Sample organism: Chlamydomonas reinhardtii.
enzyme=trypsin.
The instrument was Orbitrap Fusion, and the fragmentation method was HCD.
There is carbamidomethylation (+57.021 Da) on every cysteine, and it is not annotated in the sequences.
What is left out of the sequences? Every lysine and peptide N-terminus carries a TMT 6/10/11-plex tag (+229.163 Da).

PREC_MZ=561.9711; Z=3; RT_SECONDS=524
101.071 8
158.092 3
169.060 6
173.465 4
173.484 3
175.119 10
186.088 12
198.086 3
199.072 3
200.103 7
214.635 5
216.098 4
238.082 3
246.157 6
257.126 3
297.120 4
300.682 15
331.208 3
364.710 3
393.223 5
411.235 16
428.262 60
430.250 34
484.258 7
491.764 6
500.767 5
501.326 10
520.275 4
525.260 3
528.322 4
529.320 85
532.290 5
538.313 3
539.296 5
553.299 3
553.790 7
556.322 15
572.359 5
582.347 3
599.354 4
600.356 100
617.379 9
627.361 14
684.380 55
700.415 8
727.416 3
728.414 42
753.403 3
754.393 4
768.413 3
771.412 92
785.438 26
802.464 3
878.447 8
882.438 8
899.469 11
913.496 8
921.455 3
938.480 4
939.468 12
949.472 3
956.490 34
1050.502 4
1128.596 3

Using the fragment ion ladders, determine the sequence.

Neutral mass 1682.891 Da (precursor m/z 561.9711, 3+).

Series: y; read from: C-terminus; start: water plus a proton (19.018):
y1 175.119: +156.101 = R
y? 331.208: +156.089 = a gap that could be R, or G + V
y? 428.262: +97.054 = P
y? 556.322: +128.060 = Q
y? 627.361: +71.039 = A
y? 684.380: +57.019 = G
y? 771.412: +87.032 = S
y? 899.469: +128.057 = Q
y? 956.490: +57.021 = G
Last y -> MH+ (whole peptide): 727.41 = a gap, left open

Series: b; read from: N-terminus; start: a proton (1.007):
b2 430.250: +429.243 = a gap that could be A + E, after taking off the terminal +229.16
b3 529.320: +99.070 = V
b4 600.356: +71.036 = A
b5 728.414: +128.058 = Q
b6 785.438: +57.024 = G
b7 913.496: +128.058 = Q
b? 1128.596: +215.100 = a gap that could be N + T, or Q + S

Reading, N- to C-terminus: [gap 429.243]VAQGQSGAQP[gap 156.089]R (unresolved stretches are given as masses).

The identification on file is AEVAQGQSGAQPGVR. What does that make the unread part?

429.243 Da is (tmt)-AE, whose residues add up to 429.243.
156.089 Da is GV, whose residues add up to 156.090.
Total: 1682.890 Da calculated, 1682.891 Da from the precursor.

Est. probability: 0.99
Fragment assignments: 175.12 [y(1)]; 331.21 [y(3)]; 428.26 [y(4)]; 214.64 [y(4)^2+]; 556.32 [y(5)]; 627.36 [y(6)]; 684.38 [y(7)]; 771.41 [y(8)]; 899.47 [y(9)]; 956.49 [y(10)]; 430.25 [b(2)]; 529.32 [b(3)]; 600.36 [b(4)]; 728.41 [b(5)]; 785.44 [b(6)]; 913.50 [b(7)]; 1128.60 [b(10)]; 158.09 [y(1)-17]; 411.24 [y(4)-17]; 539.30 [y(5)-17]; 753.40 [y(8)-18]; 882.44 [y(9)-17]; 938.48 [y(10)-18]; 939.47 [y(10)-17]; 582.35 [b(4)-18]; 768.41 [b(6)-17]; 501.33 [a(3)]; 572.36 [a(4)]; 700.42 [a(5)]; 186.09 [QG internal]; 198.09 [QS-18 internal]; 200.10 [AQ internal]; 216.10 [QS internal]; 257.13 [AQG internal]; 101.07 [immonium Q]